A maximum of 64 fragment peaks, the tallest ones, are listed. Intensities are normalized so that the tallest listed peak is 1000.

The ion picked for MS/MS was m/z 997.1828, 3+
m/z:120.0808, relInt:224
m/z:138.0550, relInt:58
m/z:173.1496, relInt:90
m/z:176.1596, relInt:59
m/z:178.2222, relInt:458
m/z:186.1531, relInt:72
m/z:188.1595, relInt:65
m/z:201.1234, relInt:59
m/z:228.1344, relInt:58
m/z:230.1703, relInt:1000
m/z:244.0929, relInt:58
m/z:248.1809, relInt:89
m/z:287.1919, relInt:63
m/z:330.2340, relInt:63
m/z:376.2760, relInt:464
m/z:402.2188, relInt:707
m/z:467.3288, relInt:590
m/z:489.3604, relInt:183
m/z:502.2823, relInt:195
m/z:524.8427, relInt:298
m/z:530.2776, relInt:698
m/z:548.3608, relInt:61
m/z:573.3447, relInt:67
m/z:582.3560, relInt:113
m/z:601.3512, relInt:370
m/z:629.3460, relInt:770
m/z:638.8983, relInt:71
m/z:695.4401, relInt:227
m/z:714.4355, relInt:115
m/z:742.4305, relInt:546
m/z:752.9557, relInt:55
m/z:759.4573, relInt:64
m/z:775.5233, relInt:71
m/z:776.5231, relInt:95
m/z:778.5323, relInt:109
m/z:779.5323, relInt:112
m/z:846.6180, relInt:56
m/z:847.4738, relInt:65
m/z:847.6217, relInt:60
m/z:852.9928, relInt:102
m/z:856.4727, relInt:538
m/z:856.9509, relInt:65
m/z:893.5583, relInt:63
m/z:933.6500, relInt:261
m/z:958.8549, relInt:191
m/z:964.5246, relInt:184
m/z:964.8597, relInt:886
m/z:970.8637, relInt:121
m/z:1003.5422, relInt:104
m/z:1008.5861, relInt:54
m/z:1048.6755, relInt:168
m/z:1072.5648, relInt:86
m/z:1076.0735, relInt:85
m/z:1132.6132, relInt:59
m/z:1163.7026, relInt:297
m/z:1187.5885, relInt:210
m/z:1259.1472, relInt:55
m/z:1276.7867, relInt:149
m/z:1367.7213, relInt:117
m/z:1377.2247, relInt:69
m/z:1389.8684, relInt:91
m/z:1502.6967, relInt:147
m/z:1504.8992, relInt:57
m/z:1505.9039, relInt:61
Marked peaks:
F immonium: 120.0808
QV internal: 228.1344
cleaved tag: 230.1703
DQ internal: 244.0929
b1: 287.1919
y1: 376.2760
b2: 402.2188
y4^2+: 467.3288
y2: 489.3604
a3: 502.2823
y5^2+: 524.8427
b3: 530.2776
y6-H2O^2+: 573.3447
y6^2+: 582.3560
a4: 601.3512
b4: 629.3460
y7^2+: 638.8983
y8^2+: 695.4401
a5: 714.4355
b5: 742.4305
y9^2+: 752.9557
y3: 846.6180
y3 isotope: 847.6217
y11^2+: 852.9928
b6: 856.4727
y4: 933.6500
precursor-H3PO4^3+: 964.5246
b7: 1003.5422
y5: 1048.6755
b8-H3PO4: 1072.5648
y6: 1163.7026
b9-H3PO4: 1187.5885
y7: 1276.7867
y8: 1389.8684
b12-H3PO4: 1502.6967
y9: 1504.8992
y9 isotope: 1505.9039
Peptide: (tmt)-GDQVLNFS(ph)DAEDLIDDSK(tmt)LK(tmt) (prob. 99%)
Modified residues: a TMT 6/10/11-plex tag on the N-terminus, phosphorylation on S8, a TMT 6/10/11-plex tag on K18 and a TMT 6/10/11-plex tag on K20
Precursor error: -1.2 ppm
Intensity explained: 74%
Bonds covered: 17 of 19
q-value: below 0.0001
Source protein: Microspherule protein 1 (Mcrs1, Q99L90)
Protein positions: 275-294
Precursor neutral mass: 2988.527 Da
Order taken from the database: S8-D9, A10-E11

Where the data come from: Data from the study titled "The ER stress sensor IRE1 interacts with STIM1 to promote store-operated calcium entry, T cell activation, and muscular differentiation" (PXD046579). The specimen is from Mus musculus. Recorded for this sample: strain: mouse embryonic fibroblasts; material: cells; medium: 25 mM glucose medium; extract: Fe-NTA phosphopeptide enrichment; mixed genotypes: IRE1 knockout and IRE1 knockout with IRE1-HA re-expression. enzyme=trypsin. Acquisition: HCD on Orbitrap Fusion Lumos.